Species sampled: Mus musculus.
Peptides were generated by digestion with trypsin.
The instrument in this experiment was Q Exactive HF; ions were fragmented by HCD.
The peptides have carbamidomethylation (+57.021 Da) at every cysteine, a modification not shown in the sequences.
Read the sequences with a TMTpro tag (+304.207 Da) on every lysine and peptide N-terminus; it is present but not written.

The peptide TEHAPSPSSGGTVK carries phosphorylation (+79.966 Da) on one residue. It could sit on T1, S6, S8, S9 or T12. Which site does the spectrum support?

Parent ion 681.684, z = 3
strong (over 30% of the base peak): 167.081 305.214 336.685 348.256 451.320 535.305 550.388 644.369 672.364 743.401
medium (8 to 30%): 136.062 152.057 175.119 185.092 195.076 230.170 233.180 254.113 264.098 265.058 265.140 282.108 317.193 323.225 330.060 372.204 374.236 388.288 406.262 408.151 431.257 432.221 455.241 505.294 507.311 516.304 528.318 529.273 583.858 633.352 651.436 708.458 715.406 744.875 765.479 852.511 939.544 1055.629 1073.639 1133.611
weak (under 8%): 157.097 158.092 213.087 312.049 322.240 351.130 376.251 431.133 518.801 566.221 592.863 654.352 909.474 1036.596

On the basis of y8^2 at 518.801, y7 at 939.544 and y8 at 1036.596, the site that fits is S6, not S8. A fit to y6 at 852.511, y7 at 939.544 and y8 at 1036.596 is obtained with S6 and not with S9. The fragment evidence, b3^2 at 336.685, b2 at 535.305 and b3 at 672.364, agrees with S6 but not with T1. site: S6 | peptide: TEHAPS(ph)PSSGGTVK.

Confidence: 99%
Labelled peaks:
y1	451.320
y2	550.388
y3	651.436
y4	708.458
y5	765.479
y6	852.511
y7	939.544
y8	1036.596
y8^2	518.801
b1	406.262
b2	535.305
b3	672.364
b3^2	336.685
b4	743.401
b4^2	372.204
y5-H2O^2	374.236
b3-H2O	654.352
b6-H3PO4	909.474
b6-H3PO4^2	455.241
a2	507.311
a3	644.369
a4	715.406
int PS-CO	157.097
int PS-H2O	167.081
int PS	185.092
int PS(ph)	265.058
tag ion	305.214